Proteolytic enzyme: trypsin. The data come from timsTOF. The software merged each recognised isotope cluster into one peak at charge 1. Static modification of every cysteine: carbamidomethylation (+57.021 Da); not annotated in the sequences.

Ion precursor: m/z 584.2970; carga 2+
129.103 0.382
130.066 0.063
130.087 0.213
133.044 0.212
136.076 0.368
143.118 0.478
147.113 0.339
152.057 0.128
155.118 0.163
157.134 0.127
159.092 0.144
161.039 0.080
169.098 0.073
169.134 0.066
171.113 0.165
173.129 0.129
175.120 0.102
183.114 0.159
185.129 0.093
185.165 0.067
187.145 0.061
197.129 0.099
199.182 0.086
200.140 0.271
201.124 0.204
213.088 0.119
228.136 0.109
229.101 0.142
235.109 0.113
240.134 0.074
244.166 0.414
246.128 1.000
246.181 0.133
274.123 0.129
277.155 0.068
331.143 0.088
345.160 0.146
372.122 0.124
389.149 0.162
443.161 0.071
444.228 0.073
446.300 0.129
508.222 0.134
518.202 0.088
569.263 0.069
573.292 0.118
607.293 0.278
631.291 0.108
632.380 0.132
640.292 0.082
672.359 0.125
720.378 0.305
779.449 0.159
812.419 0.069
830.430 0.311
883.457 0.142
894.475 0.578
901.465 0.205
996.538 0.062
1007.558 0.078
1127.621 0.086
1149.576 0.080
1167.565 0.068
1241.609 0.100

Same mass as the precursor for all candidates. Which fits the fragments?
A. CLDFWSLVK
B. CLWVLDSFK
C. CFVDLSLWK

Choice A, CLDFWSLVK. The number of matched b and y ions is 9 for A, 5 for B and 2 for C.

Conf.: very strong
Peak annotations:
m/z 147.113: y1+
m/z 246.181: y2+
m/z 446.300: y4+
m/z 632.380: y5+
m/z 779.449: y6+
m/z 894.475: y7+
m/z 1007.558: y8+
m/z 274.123: b2+
m/z 389.149: b3+
m/z 129.103: y1-H2O+
m/z 130.087: y1-NH3+
m/z 518.202: b4-H2O+
m/z 133.044: a1+
m/z 246.128: a2+
m/z 159.092: immonium W